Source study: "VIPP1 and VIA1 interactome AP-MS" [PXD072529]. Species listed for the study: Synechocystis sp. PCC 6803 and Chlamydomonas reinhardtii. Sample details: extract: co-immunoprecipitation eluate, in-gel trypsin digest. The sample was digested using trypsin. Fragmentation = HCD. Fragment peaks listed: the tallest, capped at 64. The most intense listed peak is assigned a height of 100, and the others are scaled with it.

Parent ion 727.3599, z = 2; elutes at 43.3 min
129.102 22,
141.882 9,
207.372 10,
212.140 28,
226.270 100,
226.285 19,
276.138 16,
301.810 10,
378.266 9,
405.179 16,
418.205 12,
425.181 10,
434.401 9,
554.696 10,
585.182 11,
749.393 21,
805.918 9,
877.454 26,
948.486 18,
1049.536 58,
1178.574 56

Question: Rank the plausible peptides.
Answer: M(+15.99)KETAQAFLGADR
How sure: very strong, 99%
Alternative assignments: none found

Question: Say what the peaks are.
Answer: y10 (1049.536) | y11 (1178.574) | b2-CH4SO (212.140) | y8 (877.454) | y7 (749.393) | y9 (948.486) | b3 (405.179) | b2 (276.138) | y4 (418.205)